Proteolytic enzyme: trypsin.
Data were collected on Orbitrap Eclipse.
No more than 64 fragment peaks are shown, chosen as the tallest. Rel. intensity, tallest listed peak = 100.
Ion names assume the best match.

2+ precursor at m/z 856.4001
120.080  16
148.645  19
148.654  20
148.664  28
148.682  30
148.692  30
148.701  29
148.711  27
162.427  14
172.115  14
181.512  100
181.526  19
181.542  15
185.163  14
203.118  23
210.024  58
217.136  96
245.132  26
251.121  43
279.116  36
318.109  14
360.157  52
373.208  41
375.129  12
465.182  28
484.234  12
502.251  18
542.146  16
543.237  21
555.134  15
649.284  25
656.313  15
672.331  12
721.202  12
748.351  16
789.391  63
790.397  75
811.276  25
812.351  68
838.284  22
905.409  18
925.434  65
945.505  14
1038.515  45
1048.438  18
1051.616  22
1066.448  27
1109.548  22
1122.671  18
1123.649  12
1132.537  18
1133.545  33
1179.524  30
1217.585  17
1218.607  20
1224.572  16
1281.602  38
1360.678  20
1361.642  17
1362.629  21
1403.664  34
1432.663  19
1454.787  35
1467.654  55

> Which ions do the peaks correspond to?
373.208,y3 +PEK
502.251,y4 +E
649.284,y5 +M(+15.99)
812.351,y6 +Y
925.434,y7 +I
1038.515,y8 +L
1109.548,y9 +A
1224.572,y10 +D
1281.602,y11 +G
1467.654,y13 +DA
245.132,b2 +MI
360.157,b3 +D
484.234,y4-H2O
748.351,y6-CH4SO
1403.664,y13-CH4SO
217.136,a2

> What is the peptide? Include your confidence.
MIDAGDALIYM(+15.99)EPEK (secure)

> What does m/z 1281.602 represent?
The peak at m/z 1281.602 is the ion y11, which here means the last 11 residues (GDALIYMEPEK), charge 1+.

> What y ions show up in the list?
y3, y4, y5, y6, y7, y8, y9, y10, y11 and y13.